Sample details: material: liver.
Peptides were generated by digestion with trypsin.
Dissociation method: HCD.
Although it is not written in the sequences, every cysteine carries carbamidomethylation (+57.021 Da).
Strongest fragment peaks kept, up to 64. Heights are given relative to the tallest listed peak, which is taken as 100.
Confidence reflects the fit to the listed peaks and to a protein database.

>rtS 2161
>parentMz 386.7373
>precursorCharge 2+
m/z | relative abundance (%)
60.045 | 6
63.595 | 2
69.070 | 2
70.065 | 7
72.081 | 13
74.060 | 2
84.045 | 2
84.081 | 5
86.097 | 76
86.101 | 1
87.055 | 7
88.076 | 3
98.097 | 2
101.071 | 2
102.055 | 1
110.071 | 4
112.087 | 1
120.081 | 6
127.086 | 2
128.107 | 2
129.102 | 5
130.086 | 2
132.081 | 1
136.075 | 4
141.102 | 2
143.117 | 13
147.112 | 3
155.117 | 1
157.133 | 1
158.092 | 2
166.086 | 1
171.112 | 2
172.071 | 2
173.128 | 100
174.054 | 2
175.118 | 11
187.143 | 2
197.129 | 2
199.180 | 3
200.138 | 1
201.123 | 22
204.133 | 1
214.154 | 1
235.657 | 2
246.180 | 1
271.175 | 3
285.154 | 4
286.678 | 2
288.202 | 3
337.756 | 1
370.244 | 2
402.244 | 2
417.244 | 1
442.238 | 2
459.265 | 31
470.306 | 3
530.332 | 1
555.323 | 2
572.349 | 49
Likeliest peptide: SLLGNIR
Estimated probability: 98%
Calculated monoisotopic mass: 771.4603 Da | Precursor error: -0.3 ppm | Share of listed intensity explained: 77% | Cleavages seen: 5 of 6 | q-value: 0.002 | Precursor neutral mass: 771.460 Da | Specificity: one end was not made by the enzyme | Order taken from the database: S1-L2
Fragment matches:
60.045 a1
86.097 Imm-L/I
87.055 Imm-N
112.087 Imm-R-NH3
143.117 int. LG-CO
158.092 y1-NH3
171.112 int. LG
172.071 int. GN
173.128 a2
175.118 y1
201.123 b2
271.175 y2-NH3
285.154 int. LGN
286.678 y5^2+
288.202 y2
402.244 y3
442.238 y4-NH3
459.265 y4
555.323 y5-NH3
572.349 y5